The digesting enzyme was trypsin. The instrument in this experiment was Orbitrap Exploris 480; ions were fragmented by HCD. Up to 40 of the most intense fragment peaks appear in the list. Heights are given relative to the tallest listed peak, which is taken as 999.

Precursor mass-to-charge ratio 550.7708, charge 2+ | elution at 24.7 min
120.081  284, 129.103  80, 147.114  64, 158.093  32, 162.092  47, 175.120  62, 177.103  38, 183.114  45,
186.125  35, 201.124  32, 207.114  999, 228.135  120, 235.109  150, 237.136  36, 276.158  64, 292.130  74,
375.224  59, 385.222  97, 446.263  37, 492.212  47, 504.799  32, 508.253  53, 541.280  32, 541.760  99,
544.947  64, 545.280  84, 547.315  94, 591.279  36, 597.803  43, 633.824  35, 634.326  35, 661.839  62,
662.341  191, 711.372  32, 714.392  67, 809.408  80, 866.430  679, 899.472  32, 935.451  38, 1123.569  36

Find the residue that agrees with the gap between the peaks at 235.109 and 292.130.
Between the peaks lies a gap of 57.021, matching glycine (G), for which the residue mass is 57.021.

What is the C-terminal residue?
K (lysine).

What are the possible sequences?
SFGFDTAVEK [secure]

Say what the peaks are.
147.114 = y1+, 276.158 = y2+, 375.224 = y3+, 446.263 = y4+, 547.315 = y5+, 662.341 = y6+, 809.408 = y7+, 866.430 = y8+, 235.109 = b2+, 292.130 = b3+, 129.103 = y1-H2O+, 207.114 = a2+, 541.760 = precursor-H2O++, 120.081 = Imm-F

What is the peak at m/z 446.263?
The peak at m/z 446.263 comes from y4+, that is, the last 4 residues (AVEK), charge 1+.

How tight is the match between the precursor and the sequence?
Calc. m/z 550.7666, error +7.7 ppm.

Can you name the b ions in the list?
b2 and b3.